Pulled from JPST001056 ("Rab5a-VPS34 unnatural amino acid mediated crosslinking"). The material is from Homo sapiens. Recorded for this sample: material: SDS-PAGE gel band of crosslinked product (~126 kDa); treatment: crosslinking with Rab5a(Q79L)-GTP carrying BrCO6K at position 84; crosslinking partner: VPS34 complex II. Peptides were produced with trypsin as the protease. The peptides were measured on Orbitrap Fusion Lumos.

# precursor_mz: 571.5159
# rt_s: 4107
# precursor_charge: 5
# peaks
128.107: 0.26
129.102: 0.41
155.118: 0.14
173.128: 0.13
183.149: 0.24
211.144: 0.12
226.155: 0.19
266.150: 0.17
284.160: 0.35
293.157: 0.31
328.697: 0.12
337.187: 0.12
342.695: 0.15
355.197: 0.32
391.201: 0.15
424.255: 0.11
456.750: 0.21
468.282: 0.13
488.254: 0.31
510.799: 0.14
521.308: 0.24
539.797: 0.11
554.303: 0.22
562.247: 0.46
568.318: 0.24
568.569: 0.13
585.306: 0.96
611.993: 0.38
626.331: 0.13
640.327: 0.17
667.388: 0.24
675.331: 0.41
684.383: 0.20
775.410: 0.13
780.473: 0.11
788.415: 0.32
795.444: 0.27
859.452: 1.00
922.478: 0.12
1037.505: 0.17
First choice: TGKLFHIDFGYILGRDPKPLPPPM[Oxidation]K (confidence 90%)
Monoisotopic mass: 2852.5411 Da | Intensity explained: 42% | Bonds covered: 9 of 24 | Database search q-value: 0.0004 | Protein match: Phosphatidylinositol 3-kinase catalytic subunit type 3 (PIK3C3, Q8NEB9) | Measured neutral mass: 2852.543 Da | Order not shown by the fragments: T1-H6, I7-D8, F9-Y11, I12-R15, P17-K18, P19-L20, P23-K25
Assignments: 129.102: y1-H2O, 293.157: y5++, 342.695: b6++, 391.201: y3, 424.255: y4-CH4SO, 456.750: b8++, 488.254: y4, 510.799: y9++, 521.308: y5-CH4SO, 568.318: y10++, 585.306: y5, 611.993: b16+++, 640.327: b11++, 684.383: b6, 795.444: y7